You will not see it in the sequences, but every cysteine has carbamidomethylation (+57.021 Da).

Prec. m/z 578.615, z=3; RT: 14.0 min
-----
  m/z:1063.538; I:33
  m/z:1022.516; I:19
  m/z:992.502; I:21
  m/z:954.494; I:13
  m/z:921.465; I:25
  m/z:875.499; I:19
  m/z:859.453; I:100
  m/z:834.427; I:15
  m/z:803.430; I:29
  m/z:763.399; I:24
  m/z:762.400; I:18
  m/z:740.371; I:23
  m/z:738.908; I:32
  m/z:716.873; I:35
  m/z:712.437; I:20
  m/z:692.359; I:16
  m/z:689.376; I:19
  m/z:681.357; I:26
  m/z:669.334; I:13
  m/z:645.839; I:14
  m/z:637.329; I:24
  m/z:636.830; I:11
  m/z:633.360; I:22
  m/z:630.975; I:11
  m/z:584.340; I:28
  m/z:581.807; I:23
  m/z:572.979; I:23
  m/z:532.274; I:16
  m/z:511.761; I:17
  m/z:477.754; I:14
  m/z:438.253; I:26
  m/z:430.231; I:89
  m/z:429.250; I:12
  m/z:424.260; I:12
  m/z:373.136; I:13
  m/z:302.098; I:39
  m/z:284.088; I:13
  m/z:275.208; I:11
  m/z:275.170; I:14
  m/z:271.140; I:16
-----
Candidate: DGEAAQVAASAASASGDKK - firm, 99%
Elemental formula: C69H116N22O30
Calculated mass: 1732.8228 Da
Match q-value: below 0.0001
Source protein: Tetratricopeptide repeat protein (MXAN_4561, Q1D3P4)
Position in protein: 46-64
Precursor neutral mass: 1732.823 Da
Order not fixed by the main ion series: D1-E3, S13-D17
Peaks accounted for: 271.14 [internal AAQ], 275.21 [y2], 284.09 [b3-H2O], 302.10 [b3], 373.14 [b4], 429.25 [y4-H2O], 430.23 [y4-NH3], 532.27 [y12(2+)], 581.81 [y13(2+)], 636.83 [y14-H2O(2+)], 637.33 [y14-NH3(2+)], 645.84 [y14(2+)], 681.36 [y15(2+)], 692.36 [y7], 716.87 [y16(2+)], 763.40 [y8], 834.43 [y9], 921.47 [y10], 992.50 [y11], 1063.54 [y12]

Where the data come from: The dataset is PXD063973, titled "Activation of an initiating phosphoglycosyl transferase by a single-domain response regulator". Source organism: Myxococcus xanthus DK 1622. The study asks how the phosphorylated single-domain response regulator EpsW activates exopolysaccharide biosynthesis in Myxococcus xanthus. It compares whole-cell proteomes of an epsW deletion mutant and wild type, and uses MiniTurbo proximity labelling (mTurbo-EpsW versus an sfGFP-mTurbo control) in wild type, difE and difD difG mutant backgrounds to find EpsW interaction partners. The sample: strain: DK1622 background; material: cells. Cleavage enzyme: trypsin. The instrument in this experiment was Orbitrap Exploris 480; ions were fragmented by HCD.